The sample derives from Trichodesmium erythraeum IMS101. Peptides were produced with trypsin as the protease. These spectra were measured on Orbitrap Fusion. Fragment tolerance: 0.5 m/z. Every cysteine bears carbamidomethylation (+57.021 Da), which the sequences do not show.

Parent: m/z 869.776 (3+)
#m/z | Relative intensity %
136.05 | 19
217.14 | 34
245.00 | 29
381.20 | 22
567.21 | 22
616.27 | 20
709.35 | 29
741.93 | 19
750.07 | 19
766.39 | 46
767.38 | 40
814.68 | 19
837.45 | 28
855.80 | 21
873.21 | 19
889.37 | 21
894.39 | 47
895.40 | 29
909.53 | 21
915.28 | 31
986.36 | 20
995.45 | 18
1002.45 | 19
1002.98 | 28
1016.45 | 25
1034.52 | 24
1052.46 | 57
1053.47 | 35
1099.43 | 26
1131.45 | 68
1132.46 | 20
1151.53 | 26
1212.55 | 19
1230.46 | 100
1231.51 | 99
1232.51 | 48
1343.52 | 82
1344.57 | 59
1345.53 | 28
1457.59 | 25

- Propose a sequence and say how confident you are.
  MIIDDQHYDVIIVGTGAGGGTLAYK
How sure: almost certain, 99%

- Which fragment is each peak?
  136.05 Imm-Y; 217.14 a2; 245.00 b2; 381.20 y3; 567.21 y13-18^2; 616.27 b10^2; 709.35 y7; 766.39 y8; 837.45 y9; 894.39 y10; 895.40 y10 M+1; 995.45 y11; 1016.45 b8; 1052.46 y12; 1053.47 y12 M+1; 1131.45 b9; 1132.46 b9 M+1; 1151.53 y13; 1212.55 b10-18; 1230.46 b10; 1343.52 b11; 1344.57 b11 M+1

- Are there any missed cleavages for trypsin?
  No, none.

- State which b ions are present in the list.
  b2, b8, b9, b10 and b11.